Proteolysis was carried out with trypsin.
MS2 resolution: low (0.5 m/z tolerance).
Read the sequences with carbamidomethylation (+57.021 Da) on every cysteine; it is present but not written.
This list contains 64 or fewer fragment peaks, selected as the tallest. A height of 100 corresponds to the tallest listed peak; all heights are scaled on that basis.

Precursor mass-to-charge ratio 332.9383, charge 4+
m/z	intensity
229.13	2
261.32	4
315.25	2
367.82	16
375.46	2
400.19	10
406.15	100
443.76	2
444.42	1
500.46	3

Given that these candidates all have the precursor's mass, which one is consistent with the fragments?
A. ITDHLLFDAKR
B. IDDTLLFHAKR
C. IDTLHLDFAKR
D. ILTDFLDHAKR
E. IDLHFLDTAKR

Candidate C: IDTLHLDFAKR. The matched b and y ions number 3 for A, 3 for B, 7 for C, 3 for D and 3 for E.

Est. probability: 0.99
Fragment ions:
229.13	b2
261.32	y4^2+
367.82	y9^3+
375.46	y6^2+
406.15	y10^3+
500.46	y8^2+